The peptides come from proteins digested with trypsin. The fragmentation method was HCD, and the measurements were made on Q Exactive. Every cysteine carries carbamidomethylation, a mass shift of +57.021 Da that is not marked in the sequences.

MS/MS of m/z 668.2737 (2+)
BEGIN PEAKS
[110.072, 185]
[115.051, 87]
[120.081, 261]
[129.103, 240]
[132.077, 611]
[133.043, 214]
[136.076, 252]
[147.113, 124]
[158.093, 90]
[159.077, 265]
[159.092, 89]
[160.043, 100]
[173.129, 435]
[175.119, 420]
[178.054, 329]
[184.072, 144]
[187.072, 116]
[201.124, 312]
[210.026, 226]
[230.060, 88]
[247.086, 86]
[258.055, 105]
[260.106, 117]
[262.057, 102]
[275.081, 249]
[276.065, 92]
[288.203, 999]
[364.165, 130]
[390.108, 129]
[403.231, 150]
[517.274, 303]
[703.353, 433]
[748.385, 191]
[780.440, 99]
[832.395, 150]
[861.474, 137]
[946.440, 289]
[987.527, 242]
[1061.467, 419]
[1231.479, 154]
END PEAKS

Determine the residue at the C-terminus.
Arginine, written R.

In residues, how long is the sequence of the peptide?
10 residues long.

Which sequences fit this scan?
NCDNEWNDLR
Probability: 99%

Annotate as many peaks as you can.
[(175.119, "y1"), (288.203, "y2"), (403.231, "y3"), (517.274, "y4"), (703.353, "y5"), (832.395, "y6"), (946.440, "y7"), (1061.467, "y8"), (275.081, "b2"), (390.108, "b3"), (158.093, "y1-NH3"), (258.055, "b2-NH3"), (247.086, "a2"), (276.065, "int CD"), (133.043, "imm C(cam)"), (159.092, "imm W")]

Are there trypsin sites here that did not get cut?
None present.